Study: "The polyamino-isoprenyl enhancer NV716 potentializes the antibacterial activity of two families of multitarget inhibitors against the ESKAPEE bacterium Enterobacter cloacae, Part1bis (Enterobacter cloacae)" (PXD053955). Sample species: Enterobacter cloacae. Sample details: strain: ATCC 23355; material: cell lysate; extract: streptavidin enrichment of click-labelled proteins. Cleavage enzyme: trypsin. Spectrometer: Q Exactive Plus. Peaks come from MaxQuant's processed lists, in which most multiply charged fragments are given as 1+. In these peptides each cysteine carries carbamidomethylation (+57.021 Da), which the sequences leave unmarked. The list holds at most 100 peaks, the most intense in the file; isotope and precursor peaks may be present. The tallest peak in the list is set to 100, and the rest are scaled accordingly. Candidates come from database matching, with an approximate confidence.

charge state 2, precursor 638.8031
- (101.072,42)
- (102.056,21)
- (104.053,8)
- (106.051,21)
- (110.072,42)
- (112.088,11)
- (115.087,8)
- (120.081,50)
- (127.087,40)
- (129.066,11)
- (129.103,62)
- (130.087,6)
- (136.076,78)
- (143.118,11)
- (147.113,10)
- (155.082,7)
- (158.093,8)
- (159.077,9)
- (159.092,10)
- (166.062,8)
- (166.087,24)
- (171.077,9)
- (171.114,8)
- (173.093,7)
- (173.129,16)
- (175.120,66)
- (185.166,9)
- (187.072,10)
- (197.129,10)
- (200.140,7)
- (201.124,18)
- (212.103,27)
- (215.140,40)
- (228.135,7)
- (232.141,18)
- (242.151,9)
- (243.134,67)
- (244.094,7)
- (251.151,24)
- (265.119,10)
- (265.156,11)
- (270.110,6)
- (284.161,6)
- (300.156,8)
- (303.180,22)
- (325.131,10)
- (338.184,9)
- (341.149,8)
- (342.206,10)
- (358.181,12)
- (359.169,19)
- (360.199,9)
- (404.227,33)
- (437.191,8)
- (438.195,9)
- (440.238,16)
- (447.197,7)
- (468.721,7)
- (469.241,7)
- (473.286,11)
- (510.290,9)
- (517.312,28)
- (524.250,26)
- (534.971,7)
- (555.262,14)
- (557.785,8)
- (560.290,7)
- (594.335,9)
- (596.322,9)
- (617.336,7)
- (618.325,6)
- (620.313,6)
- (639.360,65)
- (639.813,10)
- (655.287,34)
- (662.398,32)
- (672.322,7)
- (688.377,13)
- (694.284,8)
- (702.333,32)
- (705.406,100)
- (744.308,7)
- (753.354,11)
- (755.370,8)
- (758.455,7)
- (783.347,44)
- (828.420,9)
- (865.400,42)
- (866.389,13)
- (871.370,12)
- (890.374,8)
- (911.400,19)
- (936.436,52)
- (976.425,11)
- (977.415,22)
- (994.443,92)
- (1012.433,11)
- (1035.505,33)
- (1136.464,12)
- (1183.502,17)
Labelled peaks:
166.087: y1
265.156: y2
753.354: y6
251.151: b2
338.184: b3
524.250: b5
655.287: b6
783.347: b7
911.400: b8
1012.433: b9
447.197: b8-H2O++
994.443: b9-H2O
101.072: Q immonium
102.056: E immonium
104.053: M immonium
110.072: H immonium
120.081: F immonium
Assignment: IHSGEMQQTVF (high, 99%)
Formula: C55H85N15O18S | Theoretical neutral mass: 1275.5918 Da | Matched intensity: 24% | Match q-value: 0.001 | Neutral mass: 1275.592 Da | Peptide ends: one end was not made by the enzyme